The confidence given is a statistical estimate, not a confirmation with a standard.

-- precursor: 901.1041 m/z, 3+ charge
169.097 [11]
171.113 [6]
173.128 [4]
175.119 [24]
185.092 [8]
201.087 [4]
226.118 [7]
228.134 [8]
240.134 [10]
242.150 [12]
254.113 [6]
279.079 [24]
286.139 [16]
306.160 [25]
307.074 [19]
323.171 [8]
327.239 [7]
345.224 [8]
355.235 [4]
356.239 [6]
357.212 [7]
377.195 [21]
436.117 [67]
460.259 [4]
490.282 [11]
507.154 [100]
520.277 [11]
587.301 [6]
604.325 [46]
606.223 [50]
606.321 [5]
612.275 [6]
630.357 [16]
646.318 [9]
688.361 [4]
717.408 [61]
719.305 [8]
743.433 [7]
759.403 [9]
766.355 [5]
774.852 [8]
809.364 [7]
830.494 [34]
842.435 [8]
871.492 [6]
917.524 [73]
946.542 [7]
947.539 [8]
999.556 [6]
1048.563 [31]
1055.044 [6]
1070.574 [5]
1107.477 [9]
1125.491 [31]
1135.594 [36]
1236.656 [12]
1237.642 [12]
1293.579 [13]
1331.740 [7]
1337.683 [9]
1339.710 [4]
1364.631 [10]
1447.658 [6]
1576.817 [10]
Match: C(+39.99)YEAVLDKYPAATTSMSLLNLAMR
P(correct): 0.75
Annotation:
169.097 [11] internal PA
171.113 [6] internal AV
173.128 [4] ?
175.119 [24] y1
185.092 [8] ?
201.087 [4] internal EA
226.118 [7] ?
228.134 [8] internal LN
240.134 [10] internal PAA
242.150 [12] ?
254.113 [6] ?
279.079 [24] a2
286.139 [16] ?
306.160 [25] y2
307.074 [19] b2
323.171 [8] ?
327.239 [7] ?
345.224 [8] ?
355.235 [4] ?
356.239 [6] ?
357.212 [7] internal LDK
377.195 [21] y3
436.117 [67] b3
460.259 [4] internal KYPA
490.282 [11] y4
507.154 [100] b4
520.277 [11] internal LDKY
587.301 [6] y5-NH3
604.325 [46] y5
606.223 [50] b5
606.321 [5] ?
612.275 [6] ?
630.357 [16] ?
646.318 [9] ?
688.361 [4] ?
717.408 [61] y6
719.305 [8] b6
743.433 [7] ?
759.403 [9] ?
766.355 [5] ?
774.852 [8] b14-H2O²⁺
809.364 [7] ?
830.494 [34] y7
842.435 [8] ?
871.492 [6] ?
917.524 [73] y8
946.542 [7] ?
947.539 [8] ?
999.556 [6] ?
1048.563 [31] y9
1055.044 [6] ?
1070.574 [5] ?
1107.477 [9] b9-H2O
1125.491 [31] b9
1135.594 [36] y10
1236.656 [12] y11
1237.642 [12] ?
1293.579 [13] b11
1331.740 [7] ?
1337.683 [9] y12
1339.710 [4] ?
1364.631 [10] b12
1447.658 [6] b13-H2O
1576.817 [10] y15

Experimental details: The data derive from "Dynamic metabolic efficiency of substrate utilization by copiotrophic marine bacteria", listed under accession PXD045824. The study's record names Alteromonas macleodii and Ruegeria pomeroyi DSS-3. The sample: strain: DSS-3; material: cells; medium: acetate. Protease: trypsin. Run on Orbitrap Fusion.